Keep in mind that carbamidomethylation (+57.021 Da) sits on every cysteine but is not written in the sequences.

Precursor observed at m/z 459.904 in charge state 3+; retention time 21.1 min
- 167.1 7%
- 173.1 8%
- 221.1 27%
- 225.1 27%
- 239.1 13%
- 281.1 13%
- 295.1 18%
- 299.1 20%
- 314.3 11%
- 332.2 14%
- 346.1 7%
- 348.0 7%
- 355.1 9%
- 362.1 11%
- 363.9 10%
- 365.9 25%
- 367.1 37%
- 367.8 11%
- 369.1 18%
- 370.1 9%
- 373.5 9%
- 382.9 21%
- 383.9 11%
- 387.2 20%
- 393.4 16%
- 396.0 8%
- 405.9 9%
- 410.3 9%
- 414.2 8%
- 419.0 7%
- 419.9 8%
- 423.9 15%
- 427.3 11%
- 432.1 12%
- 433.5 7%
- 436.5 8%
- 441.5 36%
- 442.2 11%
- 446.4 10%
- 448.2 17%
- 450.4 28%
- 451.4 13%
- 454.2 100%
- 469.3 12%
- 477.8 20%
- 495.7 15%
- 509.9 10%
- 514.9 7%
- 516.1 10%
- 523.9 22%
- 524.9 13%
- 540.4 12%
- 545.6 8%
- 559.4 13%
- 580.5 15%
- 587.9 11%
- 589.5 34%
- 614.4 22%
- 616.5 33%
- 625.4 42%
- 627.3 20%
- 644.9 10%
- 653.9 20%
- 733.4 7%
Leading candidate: AEERKHSAHAGGK, very strong
Molecular formula: C56H92N22O19; Theoretical neutral mass: 1376.6909 Da; Matched intensity: 36%
Fragment annotation: 454.2 (prec-H2O³⁺), 589.5 (y11²⁺), 616.5 (b12²⁺), 523.9 (b9²⁺), 614.4 (b5), 382.9 (y8²⁺), 627.3 (y7), 653.9 (y12²⁺), 332.2 (y4), 559.4 (b10²⁺), 469.3 (y5), 540.4 (y6), 314.3 (y7²⁺), 587.9 (b11²⁺), 419.9 (b7²⁺), 173.1 (a2), 514.9 (b9-H2O²⁺), 733.4 (b6-H2O), 167.1 (y4²⁺)

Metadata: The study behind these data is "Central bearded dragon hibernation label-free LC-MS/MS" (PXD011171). The material is from Pogona vitticeps. Proteins were digested with trypsin. The instrument used was Orbitrap Fusion Lumos. The fragment scans are low resolution (about ±0.5 m/z).